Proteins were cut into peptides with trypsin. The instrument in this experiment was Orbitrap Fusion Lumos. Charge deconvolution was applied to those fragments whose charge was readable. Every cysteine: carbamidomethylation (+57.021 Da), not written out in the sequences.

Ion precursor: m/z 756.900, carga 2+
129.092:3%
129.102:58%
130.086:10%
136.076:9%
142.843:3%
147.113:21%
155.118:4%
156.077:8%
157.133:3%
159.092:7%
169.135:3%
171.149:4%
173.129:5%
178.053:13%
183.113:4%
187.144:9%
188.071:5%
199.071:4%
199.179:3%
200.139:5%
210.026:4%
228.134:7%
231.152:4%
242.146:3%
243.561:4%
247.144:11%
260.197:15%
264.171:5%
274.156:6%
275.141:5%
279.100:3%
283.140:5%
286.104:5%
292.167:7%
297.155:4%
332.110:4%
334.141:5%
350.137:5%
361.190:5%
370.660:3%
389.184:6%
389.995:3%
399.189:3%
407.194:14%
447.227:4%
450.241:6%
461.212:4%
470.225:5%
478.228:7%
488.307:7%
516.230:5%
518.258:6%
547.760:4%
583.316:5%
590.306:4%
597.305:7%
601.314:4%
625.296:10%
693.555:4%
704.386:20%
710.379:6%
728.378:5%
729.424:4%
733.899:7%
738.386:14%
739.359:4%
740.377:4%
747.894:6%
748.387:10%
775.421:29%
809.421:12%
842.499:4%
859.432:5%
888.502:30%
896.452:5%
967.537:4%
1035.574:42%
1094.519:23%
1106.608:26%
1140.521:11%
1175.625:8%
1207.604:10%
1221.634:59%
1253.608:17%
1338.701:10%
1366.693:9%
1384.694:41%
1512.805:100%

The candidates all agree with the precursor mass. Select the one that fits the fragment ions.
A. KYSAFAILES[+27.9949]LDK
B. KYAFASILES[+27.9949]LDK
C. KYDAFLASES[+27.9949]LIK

Answer: C

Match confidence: 90%
Assignments: y1-H2O = 129.102; y1-NH3 = 130.086; imm. Y = 136.076; y1 = 147.113; y2 = 260.197; a2 = 264.171; b2-H2O = 274.156; b2-NH3 = 275.141; YD internal = 279.100; b2 = 292.167; SES[+27.9949] internal = 332.110; DAF internal = 334.141; YDA internal = 350.137; b3-H2O = 389.184; b3 = 407.194; DAFL internal = 447.227; b4 = 478.228; y4 = 488.307; a5 = 597.305; b5 = 625.296; y6 = 704.386; b6 = 738.386; precursor-H2O 2+ = 747.894; precursor-NH3 2+ = 748.387; y7 = 775.421; b7 = 809.421; y8 = 888.502; b8 = 896.452; y9 = 1035.574; y10 = 1106.608; b10 = 1140.521; y11 = 1221.634; b11 = 1253.608; a12 = 1338.701; b12 = 1366.693; y12 = 1384.694; precursor = 1512.805